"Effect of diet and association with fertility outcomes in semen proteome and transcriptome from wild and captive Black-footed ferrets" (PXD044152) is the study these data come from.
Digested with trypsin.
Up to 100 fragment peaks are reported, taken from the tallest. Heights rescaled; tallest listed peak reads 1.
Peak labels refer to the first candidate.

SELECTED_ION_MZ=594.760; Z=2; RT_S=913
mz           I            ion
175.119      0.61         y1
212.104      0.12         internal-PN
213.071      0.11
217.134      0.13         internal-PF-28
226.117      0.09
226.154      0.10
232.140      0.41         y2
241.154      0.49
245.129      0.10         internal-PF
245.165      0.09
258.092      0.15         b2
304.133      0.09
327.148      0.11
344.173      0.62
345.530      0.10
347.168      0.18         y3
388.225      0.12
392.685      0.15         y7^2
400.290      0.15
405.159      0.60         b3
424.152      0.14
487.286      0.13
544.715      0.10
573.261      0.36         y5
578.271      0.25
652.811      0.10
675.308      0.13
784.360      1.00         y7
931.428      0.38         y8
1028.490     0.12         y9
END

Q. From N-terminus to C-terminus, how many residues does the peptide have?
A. It contains 10 residues.

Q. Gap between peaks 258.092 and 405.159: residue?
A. The spacing of 147.067 matches phenylalanine (F), whose residue mass is 147.068.

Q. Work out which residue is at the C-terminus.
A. Arginine (R)

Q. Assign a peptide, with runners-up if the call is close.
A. C[+57.0215]PFPNPEN[+0.9840]GR, probability 99%

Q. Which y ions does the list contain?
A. y1, y2, y3, y5, y7, y8 and y9.

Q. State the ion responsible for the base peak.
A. Ion y7 is the peak at m/z 784.360: the last 7 residues (PNPENGR), charge 1+.